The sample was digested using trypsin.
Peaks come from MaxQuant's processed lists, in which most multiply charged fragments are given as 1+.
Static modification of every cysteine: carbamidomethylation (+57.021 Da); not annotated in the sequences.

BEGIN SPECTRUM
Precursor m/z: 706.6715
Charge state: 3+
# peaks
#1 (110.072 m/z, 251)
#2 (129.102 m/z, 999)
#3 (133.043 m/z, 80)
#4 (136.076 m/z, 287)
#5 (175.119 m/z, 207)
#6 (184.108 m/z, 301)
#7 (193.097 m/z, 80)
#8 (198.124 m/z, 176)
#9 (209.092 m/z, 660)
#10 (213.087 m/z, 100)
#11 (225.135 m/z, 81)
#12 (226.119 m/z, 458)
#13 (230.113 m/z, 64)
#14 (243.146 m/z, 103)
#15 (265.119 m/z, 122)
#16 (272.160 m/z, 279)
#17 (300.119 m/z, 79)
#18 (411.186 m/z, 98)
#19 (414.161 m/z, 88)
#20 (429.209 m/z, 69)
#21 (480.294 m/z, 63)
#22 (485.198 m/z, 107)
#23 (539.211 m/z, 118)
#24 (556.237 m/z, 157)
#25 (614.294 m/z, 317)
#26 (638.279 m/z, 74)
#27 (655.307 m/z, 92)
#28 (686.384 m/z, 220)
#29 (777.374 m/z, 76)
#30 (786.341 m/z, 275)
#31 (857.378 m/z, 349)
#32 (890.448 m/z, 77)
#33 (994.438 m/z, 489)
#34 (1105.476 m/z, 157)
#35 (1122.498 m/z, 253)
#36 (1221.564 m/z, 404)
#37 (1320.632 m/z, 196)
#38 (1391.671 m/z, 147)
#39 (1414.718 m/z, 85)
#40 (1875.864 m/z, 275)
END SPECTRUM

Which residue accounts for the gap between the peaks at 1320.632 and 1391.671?
A gap of 71.039 fits alanine (A), residue mass 71.037.

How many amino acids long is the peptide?
A total of 19 residues.

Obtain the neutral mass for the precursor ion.
Mass (neutral) 2116.993 Da, computed as (m/z − 1.00728) × 3.

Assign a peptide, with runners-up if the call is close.
NKPDSNAAVVQHAGDYFER
Confidence in the match: secure, 99%

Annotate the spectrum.
175.12  y1
226.12  y3++
614.29  y4
786.34  y6
857.38  y7
994.44  y8
1122.50  y9
1221.56  y10
1320.63  y11
1391.67  y12
1875.86  y17
243.15  b2
1105.48  y9-NH3
225.14  b2-H2O
213.09  int. PD
300.12  int. PDS
414.16  int. PDSN
485.20  int. PDSNA
556.24  int. PDSNAA
110.07  imm(H)
136.08  imm(Y)

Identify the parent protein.
Kalirin isoform X1 (LOC118282267, A0A9R0ETS4, Spodoptera frugiperda), residues 1339 to 1357 (shared; other genes: 2).

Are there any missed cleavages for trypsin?
Missed sites: 0.